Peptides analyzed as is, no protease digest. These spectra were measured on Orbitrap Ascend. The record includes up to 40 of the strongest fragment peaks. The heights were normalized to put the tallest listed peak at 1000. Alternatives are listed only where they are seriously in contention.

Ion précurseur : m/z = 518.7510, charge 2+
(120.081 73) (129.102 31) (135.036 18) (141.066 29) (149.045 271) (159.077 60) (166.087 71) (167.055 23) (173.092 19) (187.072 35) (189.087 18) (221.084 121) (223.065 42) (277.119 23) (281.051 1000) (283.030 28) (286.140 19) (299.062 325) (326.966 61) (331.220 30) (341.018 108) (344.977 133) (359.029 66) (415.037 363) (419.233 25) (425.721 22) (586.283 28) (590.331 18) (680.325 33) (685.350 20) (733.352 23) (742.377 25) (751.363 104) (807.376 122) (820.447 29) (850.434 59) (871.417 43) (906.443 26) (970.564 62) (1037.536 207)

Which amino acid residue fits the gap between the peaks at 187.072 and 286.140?
The separation is 99.068, consistent with valine (V) at residue mass 99.068.

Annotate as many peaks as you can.
- 166.087: y1
- 680.325: y5
- 751.363: y6
- 850.434: y7
- 425.721: y7++
- 187.072: b2
- 286.140: b3
- 742.377: b7
- 871.417: b8
- 277.119: y2-H2O
- 733.352: y6-H2O
- 159.077: a2
- 120.081: imm F

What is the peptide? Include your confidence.
GEVAKQEEF (prob. 99%)

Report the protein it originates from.
Kelch-like ECH-associated protein 1 (KEAP1, Q14145), residues 212 to 220.

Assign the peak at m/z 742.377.
The signal at m/z 742.377 corresponds to b7, namely the first 7 residues (GEVAKQE), charge 1+.

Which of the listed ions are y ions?
y1, y5, y6 and y7.

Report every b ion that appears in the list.
b2, b3, b7 and b8.